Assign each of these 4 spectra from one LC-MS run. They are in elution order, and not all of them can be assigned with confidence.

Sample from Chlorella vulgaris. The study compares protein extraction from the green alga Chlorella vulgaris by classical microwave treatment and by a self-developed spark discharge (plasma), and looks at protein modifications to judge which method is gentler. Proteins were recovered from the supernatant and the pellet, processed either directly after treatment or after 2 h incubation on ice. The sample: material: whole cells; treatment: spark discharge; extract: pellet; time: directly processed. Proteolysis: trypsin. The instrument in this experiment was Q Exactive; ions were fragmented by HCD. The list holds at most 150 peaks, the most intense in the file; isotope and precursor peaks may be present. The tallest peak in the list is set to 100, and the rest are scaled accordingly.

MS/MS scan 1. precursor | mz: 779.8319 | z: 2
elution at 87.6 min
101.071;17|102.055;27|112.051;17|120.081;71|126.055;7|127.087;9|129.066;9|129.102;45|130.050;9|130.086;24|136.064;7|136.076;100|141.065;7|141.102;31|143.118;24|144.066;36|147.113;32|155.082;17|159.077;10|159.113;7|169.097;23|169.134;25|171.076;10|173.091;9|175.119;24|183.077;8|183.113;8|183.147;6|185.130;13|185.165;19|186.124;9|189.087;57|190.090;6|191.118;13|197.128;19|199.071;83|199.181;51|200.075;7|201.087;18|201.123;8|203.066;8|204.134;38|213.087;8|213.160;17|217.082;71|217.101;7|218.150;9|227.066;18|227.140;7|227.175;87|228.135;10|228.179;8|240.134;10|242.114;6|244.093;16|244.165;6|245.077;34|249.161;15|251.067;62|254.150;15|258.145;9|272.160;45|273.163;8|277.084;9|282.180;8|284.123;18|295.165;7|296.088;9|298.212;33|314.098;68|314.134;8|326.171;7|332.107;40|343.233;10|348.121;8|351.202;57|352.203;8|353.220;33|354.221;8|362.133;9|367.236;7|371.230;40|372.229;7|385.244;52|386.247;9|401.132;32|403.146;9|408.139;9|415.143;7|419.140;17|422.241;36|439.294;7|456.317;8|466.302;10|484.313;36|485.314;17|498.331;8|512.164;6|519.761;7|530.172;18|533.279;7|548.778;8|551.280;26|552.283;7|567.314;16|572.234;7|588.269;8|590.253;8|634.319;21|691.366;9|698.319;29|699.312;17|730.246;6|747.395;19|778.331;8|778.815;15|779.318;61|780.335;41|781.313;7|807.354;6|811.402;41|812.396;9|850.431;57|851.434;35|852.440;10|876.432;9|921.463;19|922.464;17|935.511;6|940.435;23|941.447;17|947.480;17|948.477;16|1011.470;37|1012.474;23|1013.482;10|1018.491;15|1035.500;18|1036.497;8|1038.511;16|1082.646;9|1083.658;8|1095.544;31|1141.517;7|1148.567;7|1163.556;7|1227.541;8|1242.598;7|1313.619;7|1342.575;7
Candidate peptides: unassigned
Measured neutral mass: 1557.649 Da

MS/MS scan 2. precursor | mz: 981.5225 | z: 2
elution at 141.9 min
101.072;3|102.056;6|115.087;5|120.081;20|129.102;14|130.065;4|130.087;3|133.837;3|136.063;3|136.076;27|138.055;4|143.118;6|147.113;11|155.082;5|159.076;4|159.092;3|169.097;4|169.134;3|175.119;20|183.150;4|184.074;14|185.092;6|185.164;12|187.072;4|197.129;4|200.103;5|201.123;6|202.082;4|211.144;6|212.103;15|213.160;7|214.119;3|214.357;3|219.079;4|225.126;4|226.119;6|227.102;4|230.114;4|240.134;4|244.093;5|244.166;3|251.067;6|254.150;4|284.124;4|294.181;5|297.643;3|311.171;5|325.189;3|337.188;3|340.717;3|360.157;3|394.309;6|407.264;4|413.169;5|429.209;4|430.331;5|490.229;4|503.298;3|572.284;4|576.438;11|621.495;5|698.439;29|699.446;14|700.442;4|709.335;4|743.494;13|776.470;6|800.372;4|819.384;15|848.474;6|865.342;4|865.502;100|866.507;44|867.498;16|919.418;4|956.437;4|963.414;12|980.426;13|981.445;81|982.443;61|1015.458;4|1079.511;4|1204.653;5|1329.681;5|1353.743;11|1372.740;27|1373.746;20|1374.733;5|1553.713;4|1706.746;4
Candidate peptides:
- VIASAM(ox)PADEIAGLAQIFK with an M+1 precursor (80%)
Measured neutral mass: 1961.030 Da (M+1 peak)
Matched peaks:
mz,ion
101.072,imm Q
102.056,imm E
120.081,imm F
129.102,y1-H2O
130.087,y1-NH3
147.113,y1
185.164,a2
213.160,b2
294.181,y2
407.264,y3
776.470,y7
1204.653,y11
1372.740,y13
1373.746,y13 iso1

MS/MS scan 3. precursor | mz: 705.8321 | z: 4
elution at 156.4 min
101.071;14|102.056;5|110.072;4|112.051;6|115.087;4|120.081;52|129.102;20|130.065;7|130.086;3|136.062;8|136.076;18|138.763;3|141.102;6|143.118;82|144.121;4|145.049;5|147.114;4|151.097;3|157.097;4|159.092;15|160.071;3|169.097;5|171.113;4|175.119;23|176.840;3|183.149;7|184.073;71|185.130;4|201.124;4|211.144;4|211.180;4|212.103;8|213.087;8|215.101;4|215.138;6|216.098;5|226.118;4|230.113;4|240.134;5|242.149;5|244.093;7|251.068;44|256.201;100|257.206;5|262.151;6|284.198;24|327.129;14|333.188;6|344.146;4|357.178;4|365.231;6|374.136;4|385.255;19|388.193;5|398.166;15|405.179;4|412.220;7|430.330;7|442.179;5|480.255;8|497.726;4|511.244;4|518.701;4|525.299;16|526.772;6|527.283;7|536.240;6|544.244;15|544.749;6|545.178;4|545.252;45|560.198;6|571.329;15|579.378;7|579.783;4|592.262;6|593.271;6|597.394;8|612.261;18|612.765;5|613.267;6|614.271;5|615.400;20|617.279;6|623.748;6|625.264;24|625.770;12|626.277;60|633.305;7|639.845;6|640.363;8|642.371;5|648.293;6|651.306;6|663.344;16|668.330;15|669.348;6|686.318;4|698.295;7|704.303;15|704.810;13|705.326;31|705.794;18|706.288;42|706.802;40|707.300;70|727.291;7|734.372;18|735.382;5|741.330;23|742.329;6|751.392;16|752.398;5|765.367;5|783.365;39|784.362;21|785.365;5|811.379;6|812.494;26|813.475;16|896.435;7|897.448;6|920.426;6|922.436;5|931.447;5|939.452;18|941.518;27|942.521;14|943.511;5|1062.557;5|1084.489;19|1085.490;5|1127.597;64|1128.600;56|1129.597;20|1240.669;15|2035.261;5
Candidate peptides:
- IPNLSPEM(ox)ADPDNAVDDLLDSTFASR with an M+1 precursor (90%)
Mods: oxidation on M8 | Share of listed intensity explained: 16% | Species: Chlorella vulgaris | Measured neutral mass: 2819.299 Da (M+1 peak)
Matched peaks:
mz,ion
102.056,imm E
120.081,imm F
175.119,y1
183.149,a2
211.144,b2
262.151,y2
333.188,y3
480.255,y4
525.299,b5
651.306,y6-NH3
668.330,y6
734.372,b7-NH3
751.392,b7
752.398,b7 iso1
765.367,y7-H2O
783.365,y7
784.362,y7 iso1
785.365,y7 iso2
811.379,y15-NH3(2+)
896.435,y8
1084.489,b10
1085.490,b10 iso1

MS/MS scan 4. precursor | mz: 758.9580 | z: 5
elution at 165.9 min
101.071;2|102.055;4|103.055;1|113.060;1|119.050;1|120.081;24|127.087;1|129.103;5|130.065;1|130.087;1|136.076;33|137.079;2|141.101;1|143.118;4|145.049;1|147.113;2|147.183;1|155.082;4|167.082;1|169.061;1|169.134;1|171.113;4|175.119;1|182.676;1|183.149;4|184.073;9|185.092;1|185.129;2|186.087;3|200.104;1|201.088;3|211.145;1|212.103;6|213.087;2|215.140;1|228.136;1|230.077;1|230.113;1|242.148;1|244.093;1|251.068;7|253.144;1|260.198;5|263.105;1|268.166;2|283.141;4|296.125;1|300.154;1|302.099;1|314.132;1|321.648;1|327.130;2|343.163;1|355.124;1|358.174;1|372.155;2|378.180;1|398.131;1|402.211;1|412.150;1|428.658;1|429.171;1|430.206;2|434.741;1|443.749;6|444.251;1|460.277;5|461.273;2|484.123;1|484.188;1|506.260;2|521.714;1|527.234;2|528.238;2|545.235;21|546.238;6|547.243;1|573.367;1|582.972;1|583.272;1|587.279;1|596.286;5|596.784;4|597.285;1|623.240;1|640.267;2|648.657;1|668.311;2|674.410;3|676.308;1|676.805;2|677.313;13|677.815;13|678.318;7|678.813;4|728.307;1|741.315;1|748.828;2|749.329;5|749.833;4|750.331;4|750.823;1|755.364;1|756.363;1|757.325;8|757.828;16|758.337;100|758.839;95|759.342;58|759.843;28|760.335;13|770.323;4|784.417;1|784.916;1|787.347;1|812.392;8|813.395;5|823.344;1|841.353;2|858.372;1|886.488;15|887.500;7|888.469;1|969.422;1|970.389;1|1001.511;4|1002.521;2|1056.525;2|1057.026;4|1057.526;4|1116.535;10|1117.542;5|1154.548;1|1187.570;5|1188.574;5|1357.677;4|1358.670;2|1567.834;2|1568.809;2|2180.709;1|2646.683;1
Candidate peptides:
- ANGEGPGGFAEGQDNLYPGGAFDPLGLADDPDTLAELK with an M+2 precursor (85%)
Mods: none | Share of listed intensity explained: 44% | Species: Chlorella vulgaris | Measured neutral mass: 3789.754 Da (M+2 peak)
Matched peaks:
mz,ion
101.071,imm Q
102.055,imm E
120.081,imm F
127.087,internal GP-CO
129.103,y1-H2O
130.087,y1-NH3
136.076,imm Y
137.079,imm Y iso1
143.118,internal LG-CO
147.113,y1
155.082,internal GP
169.061,b2-NH3
171.113,internal LG
183.149,internal PL-CO
185.092,internal DP-CO
185.129,internal LA
186.087,b2
201.088,internal AE
211.145,internal PL
212.103,internal GPG
213.087,internal DP
215.140,internal TL
228.136,internal NL
230.077,internal DN
242.148,internal GLA
244.093,internal QD
260.198,y2
263.105,internal FD
268.166,internal PLG
283.141,internal PGGA
296.125,internal PDT-H2O
300.154,internal LAD
302.099,internal ADD
314.132,internal PDT
343.163,internal DNL
355.124,b4-NH3
372.155,b4
412.150,b5-NH3
429.171,b5
430.206,internal PGGFA
434.741,y8-H2O(2+)
443.749,y8(2+)
444.251,y8(2+) iso1
460.277,y4
545.235,internal PGGAFD
546.238,internal PGGAFD iso1
547.243,internal PGGAFD iso2
573.367,y5
623.240,b8-NH3
640.267,b8
674.410,y6
759.342,a9
770.323,b9-NH3
784.417,y15(2+)
784.916,y15(2+) iso1
787.347,b9
841.353,b10-NH3
858.372,b10
886.488,y8
969.422,b11-H2O
970.389,b11-NH3
1001.511,y9
1002.521,y9 iso1
1056.525,y21(2+)
1057.026,y21(2+) iso1
1057.526,y21(2+) iso2
1116.535,y10
1117.542,y10 iso1
1187.570,y11
1188.574,y11 iso1
1357.677,y13
1358.670,y13 iso1
1567.834,y15